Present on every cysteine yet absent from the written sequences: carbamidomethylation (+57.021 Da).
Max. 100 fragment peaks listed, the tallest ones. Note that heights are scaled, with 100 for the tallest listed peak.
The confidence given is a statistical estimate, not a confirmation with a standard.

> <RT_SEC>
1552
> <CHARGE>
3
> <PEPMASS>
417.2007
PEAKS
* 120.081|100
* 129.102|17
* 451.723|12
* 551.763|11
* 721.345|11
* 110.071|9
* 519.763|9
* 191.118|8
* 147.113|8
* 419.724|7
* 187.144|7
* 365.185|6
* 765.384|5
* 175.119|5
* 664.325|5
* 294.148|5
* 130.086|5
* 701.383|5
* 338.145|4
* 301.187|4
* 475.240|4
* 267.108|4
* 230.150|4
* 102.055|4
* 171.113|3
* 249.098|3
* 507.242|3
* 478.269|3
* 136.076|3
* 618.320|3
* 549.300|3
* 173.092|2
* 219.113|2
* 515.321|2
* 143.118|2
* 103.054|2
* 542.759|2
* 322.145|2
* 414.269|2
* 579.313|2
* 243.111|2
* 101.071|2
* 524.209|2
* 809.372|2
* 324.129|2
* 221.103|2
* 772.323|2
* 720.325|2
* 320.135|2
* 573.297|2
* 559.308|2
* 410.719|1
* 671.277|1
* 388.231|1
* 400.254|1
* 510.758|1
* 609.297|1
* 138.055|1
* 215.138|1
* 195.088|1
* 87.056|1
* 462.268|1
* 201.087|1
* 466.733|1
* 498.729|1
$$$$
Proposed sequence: FAEHGETLAM[+15.9949]K (high, 99%)
PTMs: oxidation on M10; Molecular formula: C54H84N14O18S; Calculated mass: 1248.5809 Da; Precursor mass error: -0.5 ppm; Matched intensity: 80%; Cleavages seen: 9 of 10; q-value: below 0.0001; Neutral mass: 1248.580 Da; Residues whose order the peaks leave open: G5-E6
Fragment ions:
102.055 E immonium
110.071 H immonium
120.081 F immonium
129.102 y1-H2O
130.086 y1-NH3
147.113 y1
173.092 AE-CO internal
187.144 TL-CO internal
191.118 a2
195.088 HG internal
201.087 AE internal
215.138 TL internal
219.113 b2
230.150 y2-CH4SO
243.111 b4++
249.098 EH-H2O internal
267.108 EH internal
294.148 y2
301.187 y3-CH4SO
320.135 AEH-H2O internal
324.129 EHG internal
338.145 AEH internal
365.185 y3
414.269 y4-CH4SO
419.724 y8-CH4SO++
451.723 y8++
478.269 y4
507.242 y9-H2O++
515.321 y5-CH4SO
519.763 y10-CH4SO++
542.759 y10-H2O++
551.763 y10++
579.313 y5
671.277 b6
701.383 y7-CH4SO
765.384 y7
772.323 b7

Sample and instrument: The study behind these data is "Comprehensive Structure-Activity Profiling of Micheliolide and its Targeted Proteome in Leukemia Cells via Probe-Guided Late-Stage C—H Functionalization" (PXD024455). The material is from Homo sapiens. Sample conditions: strain: M9-ENL1; material: cell lysate; extract: neutravidin pull-down with biotinylated micheliolide probe. Peptides were generated by digestion with trypsin. How were the spectra acquired? On Q Exactive Plus, using HCD.